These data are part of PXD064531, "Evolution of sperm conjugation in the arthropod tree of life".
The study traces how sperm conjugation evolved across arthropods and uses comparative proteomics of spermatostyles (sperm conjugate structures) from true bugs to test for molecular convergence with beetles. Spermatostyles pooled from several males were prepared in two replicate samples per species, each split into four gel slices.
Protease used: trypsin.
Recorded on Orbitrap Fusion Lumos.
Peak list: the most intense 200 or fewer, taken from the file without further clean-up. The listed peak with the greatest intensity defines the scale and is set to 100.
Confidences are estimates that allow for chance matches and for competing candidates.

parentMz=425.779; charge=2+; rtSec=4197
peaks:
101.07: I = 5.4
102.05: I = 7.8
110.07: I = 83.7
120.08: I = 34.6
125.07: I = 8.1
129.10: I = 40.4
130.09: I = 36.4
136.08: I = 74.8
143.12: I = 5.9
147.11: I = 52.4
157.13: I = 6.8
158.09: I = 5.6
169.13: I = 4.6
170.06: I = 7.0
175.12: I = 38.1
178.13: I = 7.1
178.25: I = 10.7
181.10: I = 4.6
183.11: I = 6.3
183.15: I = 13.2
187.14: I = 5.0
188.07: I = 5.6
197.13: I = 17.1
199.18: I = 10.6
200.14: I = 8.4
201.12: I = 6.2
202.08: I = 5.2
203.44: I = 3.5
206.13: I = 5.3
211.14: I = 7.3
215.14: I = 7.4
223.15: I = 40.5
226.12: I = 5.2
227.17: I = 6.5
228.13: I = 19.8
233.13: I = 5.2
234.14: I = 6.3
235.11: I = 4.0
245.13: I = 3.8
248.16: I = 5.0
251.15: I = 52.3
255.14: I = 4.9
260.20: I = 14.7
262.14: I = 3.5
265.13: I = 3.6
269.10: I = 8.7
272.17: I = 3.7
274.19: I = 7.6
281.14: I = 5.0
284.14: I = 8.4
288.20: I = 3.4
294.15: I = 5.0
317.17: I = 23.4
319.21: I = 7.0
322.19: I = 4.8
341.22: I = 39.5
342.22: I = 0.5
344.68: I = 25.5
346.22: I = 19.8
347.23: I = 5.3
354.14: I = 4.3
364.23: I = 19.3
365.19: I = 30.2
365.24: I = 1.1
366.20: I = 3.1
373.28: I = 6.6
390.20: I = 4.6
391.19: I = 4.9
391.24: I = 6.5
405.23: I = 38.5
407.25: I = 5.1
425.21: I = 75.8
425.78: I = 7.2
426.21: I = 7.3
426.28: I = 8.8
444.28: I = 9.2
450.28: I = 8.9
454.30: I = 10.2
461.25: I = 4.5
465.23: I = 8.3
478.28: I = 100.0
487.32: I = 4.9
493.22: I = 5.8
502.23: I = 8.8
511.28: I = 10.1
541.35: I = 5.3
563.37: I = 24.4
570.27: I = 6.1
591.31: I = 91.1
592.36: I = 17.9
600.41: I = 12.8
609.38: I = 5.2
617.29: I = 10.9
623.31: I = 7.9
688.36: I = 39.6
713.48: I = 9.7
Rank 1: HLLNLIK, probability 0.95
Mods: none
Explained intensity: 37%
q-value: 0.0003
Order not fixed by the main ion series: H1-L2
Ion assignments: {"147.11": "y1 +K", "260.20": "y2 +I", "373.28": "y3 +L", "487.32": "y4 +N", "600.41": "y5 +L", "251.15": "b2 +HL", "364.23": "b3 +L", "478.28": "b4 +N", "129.10": "y1-H2O", "130.09": "y1-NH3", "346.22": "b3-H2O", "461.25": "b4-NH3", "223.15": "a2", "450.28": "a4", "425.78": "precursor++", "341.22": "internal LLN", "454.30": "internal LLNL", "110.07": "H immonium", "342.22": "internal LLN isotope", "347.23": "b3-H2O isotope", "365.24": "b3 isotope"}